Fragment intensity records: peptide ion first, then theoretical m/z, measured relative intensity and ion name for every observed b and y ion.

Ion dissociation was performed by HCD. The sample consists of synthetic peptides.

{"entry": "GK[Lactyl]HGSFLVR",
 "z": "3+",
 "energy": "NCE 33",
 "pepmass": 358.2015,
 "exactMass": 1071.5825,
 "mz": [175.119, 194.139, 198.106, 258.145, 270.132, 274.187, 387.271, 395.204, 408.230, 452.225, 534.340, 539.257, 621.372, 678.393, 686.326, 815.452],
 "RelativeIntensity": [82, 3, 10, 4, 3, 100, 89, 11, 6, 9, 19, 12, 4, 16, 7, 2],
 "label": ["y1", "y3^2", "b3^2", "b2", "b5^2", "y2", "y3", "b3", "y7^2", "b4", "y4", "b5", "y5", "y6", "b6", "y7"]}

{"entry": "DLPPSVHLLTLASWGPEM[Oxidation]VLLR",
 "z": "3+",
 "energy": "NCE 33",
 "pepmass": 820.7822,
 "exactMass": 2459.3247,
 "mz": [175.119, 229.118, 288.203, 401.287, 437.247, 465.758, 500.355, 647.391, 694.374, 746.383, 776.433, 859.467, 873.486, 930.508, 1073.599, 1116.587, 1116.614, 1186.683, 1203.619, 1257.720, 1274.656, 1344.752],
 "RelativeIntensity": [52, 43, 10, 12, 47, 23, 13, 22, 8, 9, 9, 20, 72, 100, 15, 29, 29, 10, 22, 11, 10, 11],
 "label": ["y1", "b2", "y2", "y3", "y7^2", "y8^2", "y4", "y5", "y12^2", "b7", "y6", "b8", "y7", "y8", "b10", "y9", "y20^2", "b11", "y10", "b12", "y11", "b13"]}

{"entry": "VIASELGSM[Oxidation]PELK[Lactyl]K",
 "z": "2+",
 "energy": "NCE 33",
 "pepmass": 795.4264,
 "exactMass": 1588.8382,
 "mz": [147.113, 213.160, 284.197, 347.229, 371.229, 460.313, 500.271, 545.794, 589.356, 613.356, 670.377, 686.408, 833.444, 904.444, 920.476, 977.497, 1090.581, 1219.624, 1306.656, 1377.693, 1443.740],
 "RelativeIntensity": [27, 91, 29, 45, 9, 20, 14, 4, 3, 2, 2, 100, 12, 1, 18, 77, 38, 9, 20, 28, 2],
 "label": ["y1", "b2", "b3", "y2", "b4", "y3", "b5", "y9^2", "y4", "b6", "b7", "y5", "y6", "b9", "y7", "y8", "y9", "y10", "y11", "y12", "b13"]}

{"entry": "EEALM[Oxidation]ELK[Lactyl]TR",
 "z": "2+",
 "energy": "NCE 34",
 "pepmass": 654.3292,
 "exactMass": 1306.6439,
 "mz": [175.119, 259.092, 276.167, 330.130, 476.283, 489.768, 589.367, 590.249, 718.409, 865.445, 978.529, 1049.566],
 "RelativeIntensity": [100, 30, 27, 20, 53, 7, 41, 7, 73, 60, 10, 14],
 "label": ["y1", "b2", "y2", "b3", "y3", "y7^2", "y4", "b5", "y5", "y6", "y7", "y8"]}

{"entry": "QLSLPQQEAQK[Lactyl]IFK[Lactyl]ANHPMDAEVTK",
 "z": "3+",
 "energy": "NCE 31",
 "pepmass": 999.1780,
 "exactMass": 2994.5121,
 "mz": [147.113, 242.150, 248.160, 329.182, 347.229, 442.266, 547.309, 606.788, 662.336, 662.349, 706.846, 780.380, 793.376, 836.922, 890.429, 892.483, 995.516, 1001.009, 1027.488, 1036.528, 1101.049, 1123.574, 1141.531, 1165.078, 1167.599, 1212.568, 1225.113, 1260.631, 1277.634, 1323.690, 1334.176, 1412.684, 1559.752, 1583.843, 1672.836, 1872.952],
 "RelativeIntensity": [52, 100, 44, 92, 29, 28, 47, 17, 1, 1, 26, 28, 6, 34, 95, 13, 16, 34, 31, 14, 7, 10, 53, 21, 6, 10, 6, 24, 81, 13, 9, 14, 11, 8, 10, 6],
 "label": ["y1", "b2", "y2", "b3", "y3", "b4", "y5", "y11^2", "y6", "b11^2", "y12^2", "y13^2", "y7", "y14^2", "y8", "b14^2", "b9", "y16^2", "y9", "y17^2", "y18^2", "b10", "y10", "y19^2", "b19^2", "y11", "b20^2", "b21^2", "y21^2", "b11", "y22^2", "y12", "y13", "b13", "y14", "y15"]}

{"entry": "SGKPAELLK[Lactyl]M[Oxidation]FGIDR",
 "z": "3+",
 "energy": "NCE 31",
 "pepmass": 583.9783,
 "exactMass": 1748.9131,
 "mz": [137.081, 145.061, 175.119, 221.126, 273.156, 290.146, 304.164, 342.190, 370.208, 403.230, 441.246, 460.251, 477.739, 498.790, 534.281, 570.288, 572.308, 590.823, 607.320, 674.352, 683.372, 754.355, 796.456, 803.437, 954.471, 996.572, 1067.555],
 "RelativeIntensity": [1, 16, 92, 6, 11, 16, 18, 31, 13, 50, 38, 66, 15, 13, 16, 39, 2, 7, 100, 2, 45, 72, 54, 4, 17, 8, 11],
 "label": ["b3^2", "b2", "y1", "b5^2", "b3", "y2", "y5^2", "b7^2", "b4", "y3", "b5", "y4", "y7^2", "b9^2", "y8^2", "b6", "b10^2", "y9^2", "y5", "b12^2", "b7", "y6", "b8", "y13^2", "y7", "b9", "y8"]}

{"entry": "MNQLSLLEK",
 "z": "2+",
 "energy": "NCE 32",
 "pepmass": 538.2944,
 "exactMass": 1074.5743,
 "mz": [147.113, 246.091, 276.155, 295.181, 374.149, 389.239, 472.774, 502.324, 589.356, 687.349, 702.440, 830.498, 929.476, 944.541],
 "RelativeIntensity": [100, 37, 31, 2, 28, 30, 4, 14, 100, 8, 41, 51, 4, 36],
 "label": ["y1", "b2", "y2", "y5^2", "b3", "y3", "y8^2", "y4", "y5", "b6", "y6", "y7", "b8", "y8"]}

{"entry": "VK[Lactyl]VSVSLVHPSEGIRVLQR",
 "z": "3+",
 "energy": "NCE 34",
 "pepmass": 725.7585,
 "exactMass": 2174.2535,
 "mz": [175.119, 300.192, 303.178, 393.242, 399.260, 442.776, 486.292, 515.330, 585.361, 672.393, 785.477, 884.545, 1291.723, 1390.791, 1391.753],
 "RelativeIntensity": [57, 100, 3, 23, 6, 14, 13, 4, 42, 16, 76, 62, 68, 12, 8],
 "label": ["y1", "b2", "y2", "b7^2", "b3", "b8^2", "b4", "y4", "b5", "b6", "b7", "b8", "y11", "y12", "b13"]}

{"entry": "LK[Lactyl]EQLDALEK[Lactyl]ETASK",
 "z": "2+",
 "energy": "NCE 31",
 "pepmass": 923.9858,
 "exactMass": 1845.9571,
 "mz": [147.113, 234.145, 305.182, 314.207, 406.230, 443.250, 489.261, 524.780, 535.272, 571.309, 582.293, 684.393, 702.864, 735.388, 807.417, 864.431, 870.457, 977.515, 983.541, 1048.552, 1112.583, 1163.579, 1276.663, 1404.722, 1533.764],
 "RelativeIntensity": [37, 16, 19, 100, 14, 68, 1, 3, 18, 8, 5, 6, 1, 19, 4, 48, 3, 32, 2, 32, 3, 47, 37, 15, 31],
 "label": ["y1", "y2", "y3", "b2", "y4", "b3", "y8^2", "y9^2", "y5", "b4", "y10^2", "b5", "y12^2", "y6", "b13^2", "y7", "b7", "y8", "b8", "y9", "b9", "y10", "y11", "y12", "y13"]}

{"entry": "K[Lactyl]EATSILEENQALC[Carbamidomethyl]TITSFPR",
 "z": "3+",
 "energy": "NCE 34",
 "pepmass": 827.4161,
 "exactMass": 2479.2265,
 "mz": [175.119, 272.172, 330.166, 401.203, 607.320, 720.404],
 "RelativeIntensity": [100, 44, 30, 37, 50, 25],
 "label": ["y1", "y2", "b2", "b3", "y5", "y6"]}

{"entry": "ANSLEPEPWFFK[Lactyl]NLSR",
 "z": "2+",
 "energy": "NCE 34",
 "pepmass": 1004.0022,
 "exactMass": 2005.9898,
 "mz": [175.119, 186.087, 262.151, 273.119, 489.278, 633.835, 689.394, 836.462, 983.531, 1169.610, 1266.663, 1395.706, 1492.758, 1621.801],
 "RelativeIntensity": [21, 12, 6, 18, 7, 7, 8, 13, 19, 8, 57, 4, 100, 13],
 "label": ["y1", "b2", "y2", "b3", "y4", "y9^2", "y5", "y6", "y7", "y8", "y9", "y10", "y11", "y12"]}

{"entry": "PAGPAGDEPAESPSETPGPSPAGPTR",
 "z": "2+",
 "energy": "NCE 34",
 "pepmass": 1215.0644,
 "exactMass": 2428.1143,
 "mz": [226.119, 394.208, 566.257, 598.331, 695.299, 936.490, 1037.537, 1131.019, 1350.665, 1437.697, 1734.829],
 "RelativeIntensity": [20, 18, 30, 31, 32, 100, 20, 24, 67, 41, 69],
 "label": ["b3", "b5", "b7", "y6", "b8", "y10", "y11", "y24^2", "y14", "y15", "y18"]}

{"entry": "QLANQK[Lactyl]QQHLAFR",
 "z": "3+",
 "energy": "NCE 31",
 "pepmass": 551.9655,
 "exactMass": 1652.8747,
 "mz": [175.119, 242.150, 313.187, 322.187, 378.206, 386.217, 393.224, 427.230, 450.246, 506.309, 550.304, 614.333, 643.367, 671.355, 706.873, 740.389, 755.405, 771.426, 899.485, 1099.601],
 "RelativeIntensity": [73, 15, 4, 100, 9, 36, 50, 5, 7, 34, 28, 7, 23, 13, 23, 1, 2, 79, 22, 10],
 "label": ["y1", "b2", "b3", "y2", "b6^2", "y6^2", "y3", "b4", "y7^2", "y4", "y8^2", "y9^2", "y5", "y10^2", "y11^2", "b12^2", "b6", "y6", "y7", "y8"]}